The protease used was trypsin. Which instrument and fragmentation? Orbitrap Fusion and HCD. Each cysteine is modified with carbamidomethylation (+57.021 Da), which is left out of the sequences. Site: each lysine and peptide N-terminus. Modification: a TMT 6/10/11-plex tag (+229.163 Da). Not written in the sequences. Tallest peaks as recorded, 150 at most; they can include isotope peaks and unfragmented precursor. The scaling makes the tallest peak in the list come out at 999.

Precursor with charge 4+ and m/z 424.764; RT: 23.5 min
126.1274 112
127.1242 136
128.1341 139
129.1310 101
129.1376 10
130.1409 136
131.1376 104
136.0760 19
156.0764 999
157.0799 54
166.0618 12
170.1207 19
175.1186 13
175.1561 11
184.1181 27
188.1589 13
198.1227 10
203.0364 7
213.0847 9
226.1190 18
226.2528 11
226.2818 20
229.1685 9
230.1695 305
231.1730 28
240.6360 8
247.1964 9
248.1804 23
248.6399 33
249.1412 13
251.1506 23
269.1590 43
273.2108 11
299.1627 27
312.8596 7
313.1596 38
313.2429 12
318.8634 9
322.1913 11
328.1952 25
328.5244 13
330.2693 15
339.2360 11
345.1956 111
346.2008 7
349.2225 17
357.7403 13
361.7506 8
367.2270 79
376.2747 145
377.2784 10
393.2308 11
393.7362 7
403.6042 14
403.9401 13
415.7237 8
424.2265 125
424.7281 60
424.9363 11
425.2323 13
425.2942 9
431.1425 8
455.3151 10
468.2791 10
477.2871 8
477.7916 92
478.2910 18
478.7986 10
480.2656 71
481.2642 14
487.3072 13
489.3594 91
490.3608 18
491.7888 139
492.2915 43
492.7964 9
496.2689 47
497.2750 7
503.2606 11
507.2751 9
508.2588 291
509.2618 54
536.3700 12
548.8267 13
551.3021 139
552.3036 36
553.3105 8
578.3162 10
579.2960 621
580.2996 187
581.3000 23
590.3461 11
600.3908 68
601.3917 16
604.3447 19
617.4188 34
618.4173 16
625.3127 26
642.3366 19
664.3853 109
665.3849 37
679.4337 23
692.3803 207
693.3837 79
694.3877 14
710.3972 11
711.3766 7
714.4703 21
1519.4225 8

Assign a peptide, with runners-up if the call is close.
HEEKPQLK
Est. probability: 99%
Other possibilities: -

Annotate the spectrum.
  230.1695 cleaved tag
  376.2747 y1
  128.1341 reporter ion
  491.7888 b4(2+)
  127.1242 reporter ion
  130.1409 reporter ion
  126.1274 reporter ion
  131.1376 reporter ion
  129.1310 reporter ion
  489.3594 y2
  367.2270 b1
  600.3908 y3-17
  496.2689 b2
  492.2915 b4(2+) 13C
  313.1596 b3(2+)
  617.4188 y3
  248.6399 b2(2+)
  231.1730 cleaved tag 13C
  184.1181 b1(2+)
  625.3127 b3
  328.1952 b4(3+)
  714.4703 y4
  604.3447 b6(2+)
  490.3608 y2 13C
  349.2225 y4-17(2+)
  601.3917 y3-17 13C
  618.4173 y3 13C
  249.1412 b2(2+) 13C
  357.7403 y4(2+)
  536.3700 y5(2+)
  339.2360 a1
  377.2784 y1 13C
  468.2791 a2
  129.1376 reporter ion
  492.7964 b4(2+) 13C2
  497.2750 b2 13C